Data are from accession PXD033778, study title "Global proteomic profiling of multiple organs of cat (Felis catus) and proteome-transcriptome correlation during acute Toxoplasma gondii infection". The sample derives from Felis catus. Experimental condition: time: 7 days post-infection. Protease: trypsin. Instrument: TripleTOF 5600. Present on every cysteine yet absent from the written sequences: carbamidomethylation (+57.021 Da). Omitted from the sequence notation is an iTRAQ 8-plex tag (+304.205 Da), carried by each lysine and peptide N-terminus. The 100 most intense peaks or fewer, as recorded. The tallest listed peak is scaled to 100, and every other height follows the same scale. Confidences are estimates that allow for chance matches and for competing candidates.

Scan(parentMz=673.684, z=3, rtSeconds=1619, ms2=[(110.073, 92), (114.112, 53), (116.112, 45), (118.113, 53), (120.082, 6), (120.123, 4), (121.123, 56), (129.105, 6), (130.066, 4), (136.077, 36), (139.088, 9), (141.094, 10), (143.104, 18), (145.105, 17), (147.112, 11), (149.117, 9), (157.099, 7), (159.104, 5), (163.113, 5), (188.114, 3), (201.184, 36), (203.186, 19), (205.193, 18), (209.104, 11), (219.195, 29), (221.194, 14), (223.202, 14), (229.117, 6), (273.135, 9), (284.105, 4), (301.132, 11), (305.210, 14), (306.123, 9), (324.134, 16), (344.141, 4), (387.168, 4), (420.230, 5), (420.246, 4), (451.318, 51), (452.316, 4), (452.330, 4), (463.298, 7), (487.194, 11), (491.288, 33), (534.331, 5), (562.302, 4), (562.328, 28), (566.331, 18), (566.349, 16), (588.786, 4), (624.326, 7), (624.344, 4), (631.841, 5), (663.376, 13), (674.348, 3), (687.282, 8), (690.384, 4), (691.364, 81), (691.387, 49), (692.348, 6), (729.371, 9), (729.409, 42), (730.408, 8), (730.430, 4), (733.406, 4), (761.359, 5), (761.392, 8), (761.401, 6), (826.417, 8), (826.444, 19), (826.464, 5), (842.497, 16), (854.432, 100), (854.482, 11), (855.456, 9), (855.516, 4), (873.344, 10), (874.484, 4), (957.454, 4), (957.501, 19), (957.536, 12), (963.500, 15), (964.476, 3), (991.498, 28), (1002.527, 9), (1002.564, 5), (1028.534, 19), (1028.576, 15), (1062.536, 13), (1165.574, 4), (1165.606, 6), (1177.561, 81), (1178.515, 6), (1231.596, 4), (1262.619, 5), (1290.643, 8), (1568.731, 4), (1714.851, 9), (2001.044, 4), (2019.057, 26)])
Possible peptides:
1) WAEYHADIYDK: 0.99
Modified residues: only the fixed ones
Protein match: 14 kDa phosphohistidine phosphatase (PHPT1, A0ABI8AJE9)
Order taken from the database: none
Peaks accounted for: H immonium (110.07), tag reporter (114.11), tag reporter (116.11), tag reporter (118.11), tag reporter (120.12), tag reporter (121.12), Y immonium (136.08), internal HA (209.10), internal DI (229.12), internal YH-CO (273.14), internal YH (301.13), y1+ (451.32), a1+ (463.30), internal YHAD (487.19), b1+ (491.29), a2+ (534.33), b2+ (562.33), y2+ (566.35), a3+ (663.38), b3+ (691.36), y9++ (729.37), y3+ (729.41), y3+ 13C (730.41), a4+ (826.44), y4+ (842.50), b4+ (854.43), y5+ (957.54), a5+ (963.50), b5+ (991.50), y6+ (1028.58), b6+ (1062.54), y7+ (1165.61), b7+ (1177.56), b8+ (1290.64), b10+ (1568.73), prec+ (2019.06)